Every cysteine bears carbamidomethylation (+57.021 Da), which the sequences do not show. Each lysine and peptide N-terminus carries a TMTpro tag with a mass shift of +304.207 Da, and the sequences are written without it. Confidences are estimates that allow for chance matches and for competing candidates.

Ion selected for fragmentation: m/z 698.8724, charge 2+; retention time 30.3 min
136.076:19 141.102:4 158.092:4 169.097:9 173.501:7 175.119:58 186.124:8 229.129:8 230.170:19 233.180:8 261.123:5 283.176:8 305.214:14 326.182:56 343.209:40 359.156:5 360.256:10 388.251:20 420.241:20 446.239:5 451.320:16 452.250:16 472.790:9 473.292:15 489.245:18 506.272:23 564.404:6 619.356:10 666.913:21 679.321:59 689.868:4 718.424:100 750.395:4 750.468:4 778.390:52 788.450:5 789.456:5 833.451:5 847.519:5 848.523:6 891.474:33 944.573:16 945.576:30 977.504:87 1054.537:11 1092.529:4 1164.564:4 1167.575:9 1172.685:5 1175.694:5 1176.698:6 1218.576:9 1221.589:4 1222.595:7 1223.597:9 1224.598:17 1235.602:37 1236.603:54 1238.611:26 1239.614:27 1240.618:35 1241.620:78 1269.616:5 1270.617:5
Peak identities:
136.076: imm(Y)
141.102: internal PA-CO
158.092: y1-NH3
169.097: internal PA
175.119: y1
229.129: y2-NH3
261.123: internal YP
305.214: intact tag
326.182: y3-NH3
343.209: y3
359.156: internal GSDV
420.241: b1
489.245: y4-NH3
506.272: y4
619.356: y5
679.321: b4
689.868: parent-H2O²⁺
718.424: y6
750.395: a5
778.390: b5
833.451: y7
891.474: b6
977.504: y9
1054.537: b7
Rank 1: DGSDVIYPAR
Confidence: 0.99
Not ruled out: n/a
Modifications: only the fixed ones
Monoisotopic mass: 1395.7319 Da
Precursor mass error: -1.2 ppm
Share of listed intensity explained: 53%
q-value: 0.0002
Order not shown by the fragments: G2-S3, P8-A9

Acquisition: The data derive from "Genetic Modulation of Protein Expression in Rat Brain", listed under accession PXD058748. Organism(s): Rattus norvegicus. The peptides come from proteins digested with trypsin. Recorded with HCD fragmentation (instrument: Orbitrap Fusion).